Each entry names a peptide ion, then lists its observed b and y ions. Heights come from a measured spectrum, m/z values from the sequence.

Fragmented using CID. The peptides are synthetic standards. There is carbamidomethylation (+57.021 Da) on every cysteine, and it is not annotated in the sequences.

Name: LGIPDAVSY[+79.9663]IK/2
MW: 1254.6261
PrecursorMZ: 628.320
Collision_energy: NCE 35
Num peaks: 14
284.197 90 b_3+
486.726 939 y_8++
496.277 20 b_5+
503.227 20 y_3+
543.268 160 y_9++
567.314 20 b_6+
571.778 10 y_10++
590.259 120 y_4+
666.382 70 b_7+
689.327 50 y_5+
760.364 50 y_6+
875.391 30 y_7+
972.444 999 y_8+
1109.528 20 b_10+

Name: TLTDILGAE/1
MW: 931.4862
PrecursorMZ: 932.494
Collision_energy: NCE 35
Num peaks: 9
389.203 53 y_4+
431.214 26 b_4+
502.287 13 y_5+
544.298 105 b_5+
617.314 53 y_6+
657.382 276 b_6+
714.403 184 b_7+
718.362 79 y_7+
785.440 999 b_8+

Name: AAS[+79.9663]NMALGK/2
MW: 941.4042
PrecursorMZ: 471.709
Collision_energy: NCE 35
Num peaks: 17
143.081 150 b_2+
147.113 80 y_1+
204.134 969 y_2+
260.152 10 y_5++
310.080 160 b_3+
317.218 739 y_3+
388.255 639 y_4+
400.672 120 y_7++
436.191 300 y_8++
519.296 210 y_5+
555.163 130 b_5+
626.200 90 b_6+
633.339 260 y_6+
739.284 270 b_7+
796.306 60 b_8+
800.337 999 y_7+
871.374 40 y_8+

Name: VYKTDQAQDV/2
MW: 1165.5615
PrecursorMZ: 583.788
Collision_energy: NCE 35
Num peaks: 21
233.113 244 y_2+
263.139 151 b_2+
361.172 70 y_3+
368.187 46 b_6++
391.234 81 b_3+
403.706 35 b_7++
432.209 174 y_4+
467.735 139 b_8++
492.282 128 b_4+
525.249 999 b_9++
534.254 163 y_9++
560.267 500 y_5+
607.309 174 b_5+
675.294 70 y_6+
735.367 314 b_6+
776.342 395 y_7+
806.404 197 b_7+
904.437 546 y_8+
934.463 430 b_8+
1049.490 35 b_9+
1067.500 35 y_9+

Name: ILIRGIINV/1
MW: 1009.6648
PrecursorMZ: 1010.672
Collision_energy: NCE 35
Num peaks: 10
340.259 50 b_3+
496.361 410 b_4+
515.319 30 y_5+
553.382 60 b_5+
666.466 80 b_6+
671.420 60 y_6+
779.550 240 b_7+
784.504 120 y_7+
893.593 999 b_8+
897.588 60 y_8+

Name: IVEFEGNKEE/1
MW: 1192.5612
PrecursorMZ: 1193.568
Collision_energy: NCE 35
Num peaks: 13
405.198 20 y_3+
489.271 20 b_4+
519.241 50 y_4+
576.262 250 y_5+
618.313 60 b_5+
675.335 50 b_6+
705.305 170 y_6+
789.378 160 b_7+
852.373 400 y_7+
917.473 240 b_8+
981.416 250 y_8+
1046.515 999 b_9+
1080.484 40 y_9+

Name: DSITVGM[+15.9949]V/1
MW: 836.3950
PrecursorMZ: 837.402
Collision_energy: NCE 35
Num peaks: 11
265.122 42 y_2+
316.150 55 b_3+
322.143 264 y_3+
417.198 42 b_4+
421.212 472 y_4+
516.266 319 b_5+
522.259 999 y_5+
573.288 208 b_6+
635.343 347 y_6+
720.323 777 b_7+
722.375 42 y_7+